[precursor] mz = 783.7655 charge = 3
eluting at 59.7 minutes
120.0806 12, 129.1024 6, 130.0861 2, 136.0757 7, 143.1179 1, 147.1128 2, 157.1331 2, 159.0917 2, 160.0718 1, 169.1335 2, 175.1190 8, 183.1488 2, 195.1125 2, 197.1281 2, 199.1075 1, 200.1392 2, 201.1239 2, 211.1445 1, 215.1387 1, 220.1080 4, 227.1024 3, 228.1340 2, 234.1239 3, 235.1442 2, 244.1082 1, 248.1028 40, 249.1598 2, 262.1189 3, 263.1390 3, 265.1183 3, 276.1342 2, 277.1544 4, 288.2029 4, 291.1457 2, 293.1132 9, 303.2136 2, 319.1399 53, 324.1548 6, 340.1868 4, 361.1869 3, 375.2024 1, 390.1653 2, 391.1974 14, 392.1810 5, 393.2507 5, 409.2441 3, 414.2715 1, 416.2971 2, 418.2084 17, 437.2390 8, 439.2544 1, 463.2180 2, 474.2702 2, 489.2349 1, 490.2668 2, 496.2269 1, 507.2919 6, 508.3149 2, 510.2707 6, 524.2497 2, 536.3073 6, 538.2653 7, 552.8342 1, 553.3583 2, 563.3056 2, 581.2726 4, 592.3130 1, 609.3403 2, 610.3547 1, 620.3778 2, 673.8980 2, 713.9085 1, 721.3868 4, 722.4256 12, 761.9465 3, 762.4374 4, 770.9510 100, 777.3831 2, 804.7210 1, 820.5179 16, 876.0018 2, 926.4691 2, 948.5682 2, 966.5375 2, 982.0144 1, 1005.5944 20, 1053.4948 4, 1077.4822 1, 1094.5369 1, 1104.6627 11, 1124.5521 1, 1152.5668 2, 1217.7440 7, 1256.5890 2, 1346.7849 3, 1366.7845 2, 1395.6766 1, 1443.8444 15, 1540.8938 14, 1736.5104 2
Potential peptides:
- [Carbamyl]-GFAVYEVPPELVGQPAVHLKR (near certain)
Chemical formula: C109H169N29O29 | Intensity explained: 76% | Backbone bonds with an ion: 16 of 20 | From protein: Calpain-1 catalytic subunit (CAPN1, P07384) | Organism: Homo sapiens | Residues whose order the peaks leave open: G1-F2, E6-V7, P15-V17
Fragment matches: 770.95 y14++ | 319.14 b3 | 248.10 b2 | 1005.59 y9 | 418.21 b4 | 820.52 y7 | 1443.84 y13 | 1540.89 y14 | 120.08 immonium F | 722.43 y13++ | 1104.66 y10 | 293.11 int YE | 175.12 y1 | 437.24 int PPEL | 1217.74 y11 | 136.08 immonium Y | 536.31 int PPELV | 324.15 int PPE | 392.18 int VYE | 762.44 y14-NH3++ | 340.19 int PEL | 220.11 a2 | 581.27 b5 | 263.14 int VY | 227.10 int PE | 1346.78 y12 | 761.95 y14-H2O++ | 265.12 int YE-CO | 169.13 int VP-CO | 235.14 int VY-CO | 553.36 y4 | 197.13 int VP | 948.57 y8 | 195.11 int PP | 876.00 y16-H2O++ | 673.90 y12++ | 303.21 y2 | 200.14 y3-NH3++ | 291.15 a3 | 463.22 int AVYE | 966.54 y17++ | 416.30 y3 | 552.83 y10++ | 199.11 int PE-CO | 713.91 y13-NH3++ | 439.25 int PELV | 489.23 int YEVP

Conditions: The sample derives from Homo sapiens. Experimental condition: clinical group: histologically normal; time: adult; material: natural killer cells; extract: basic reversed-phase peptide fractionation; method: basic reversed-phase fractionation, LTQ Orbitrap Elite; fraction: 17. MS2 fragmentation method: HCD.